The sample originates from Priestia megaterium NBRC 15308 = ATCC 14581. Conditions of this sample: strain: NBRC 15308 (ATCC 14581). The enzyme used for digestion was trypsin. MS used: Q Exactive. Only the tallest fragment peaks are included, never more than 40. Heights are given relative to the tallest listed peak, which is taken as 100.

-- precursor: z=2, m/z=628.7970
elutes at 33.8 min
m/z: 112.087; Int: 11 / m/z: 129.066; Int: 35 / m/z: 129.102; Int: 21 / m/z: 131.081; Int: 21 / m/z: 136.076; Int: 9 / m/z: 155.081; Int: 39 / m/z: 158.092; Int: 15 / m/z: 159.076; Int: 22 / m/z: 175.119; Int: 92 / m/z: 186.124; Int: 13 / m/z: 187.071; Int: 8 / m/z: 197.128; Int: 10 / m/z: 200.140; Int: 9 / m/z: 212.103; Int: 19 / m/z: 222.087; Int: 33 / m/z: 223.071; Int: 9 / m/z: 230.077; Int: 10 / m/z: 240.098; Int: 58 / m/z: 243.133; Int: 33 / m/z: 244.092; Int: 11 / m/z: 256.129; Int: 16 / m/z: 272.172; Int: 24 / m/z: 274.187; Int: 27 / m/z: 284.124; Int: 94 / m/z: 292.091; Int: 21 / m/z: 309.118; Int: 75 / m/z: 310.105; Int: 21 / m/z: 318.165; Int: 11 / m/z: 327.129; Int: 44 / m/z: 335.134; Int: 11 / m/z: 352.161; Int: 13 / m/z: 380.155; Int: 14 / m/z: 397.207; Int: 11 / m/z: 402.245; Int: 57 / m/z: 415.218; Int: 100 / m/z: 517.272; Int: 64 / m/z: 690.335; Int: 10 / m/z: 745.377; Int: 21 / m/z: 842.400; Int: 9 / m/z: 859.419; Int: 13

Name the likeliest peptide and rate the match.
[-17.0265]-QQSANDIDQVR - very high

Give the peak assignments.
imm. R-17 112.087
internal-SA-28 131.081
y1-17 158.092
internal-SA 159.076
y1 175.119
a2 212.103
b2-18 222.087
b2-17 223.071
internal-ND 230.077
b2 240.098
internal-DQ 244.092
y2 274.187
b3-18 309.118
b3-17 310.105
b3 327.129
b4-18 380.155
y3 402.245
y4 517.272
y6 745.377
y7-17 842.400
y7 859.419

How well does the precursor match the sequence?
The m/z calculates to 628.7969, so the error is +0.1 ppm.

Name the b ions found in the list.
b2 and b3.